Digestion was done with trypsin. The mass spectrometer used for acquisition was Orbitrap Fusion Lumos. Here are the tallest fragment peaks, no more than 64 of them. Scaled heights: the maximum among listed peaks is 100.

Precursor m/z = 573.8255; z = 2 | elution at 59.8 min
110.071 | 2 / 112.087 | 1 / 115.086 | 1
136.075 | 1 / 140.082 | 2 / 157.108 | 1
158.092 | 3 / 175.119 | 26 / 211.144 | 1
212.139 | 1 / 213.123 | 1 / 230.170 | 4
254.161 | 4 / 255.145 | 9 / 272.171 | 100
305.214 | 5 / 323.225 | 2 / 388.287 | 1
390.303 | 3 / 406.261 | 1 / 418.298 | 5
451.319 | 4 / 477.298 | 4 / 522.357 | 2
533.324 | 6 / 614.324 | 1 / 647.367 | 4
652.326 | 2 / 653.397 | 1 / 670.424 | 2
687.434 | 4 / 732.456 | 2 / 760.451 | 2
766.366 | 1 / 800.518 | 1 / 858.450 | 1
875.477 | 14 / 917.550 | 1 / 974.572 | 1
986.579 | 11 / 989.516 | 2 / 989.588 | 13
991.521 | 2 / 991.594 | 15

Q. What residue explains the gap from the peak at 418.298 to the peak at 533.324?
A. Measured gap 115.026 versus residue mass 115.027: a match to aspartate (D).

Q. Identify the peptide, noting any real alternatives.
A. [TMTpro]-IDNLDPR (98%)

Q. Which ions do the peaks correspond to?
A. imm. R-17 at 112.087, y1-18 at 157.108, y1-17 at 158.092, y1 at 175.119, y2-18 at 254.161, y2-17 at 255.145, y2 at 272.171, intact tag at 305.214, a1 at 390.303, b1 at 418.298, b2 at 533.324, y5 at 614.324, b3 at 647.367, a4 at 732.456, b4 at 760.451, b5-17 at 858.450, b5 at 875.477

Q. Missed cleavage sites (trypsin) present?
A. The peptide contains none.

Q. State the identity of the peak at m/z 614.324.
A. Assignment for m/z 614.324: y5, i.e. the last 5 residues (NLDPR), charge 1+.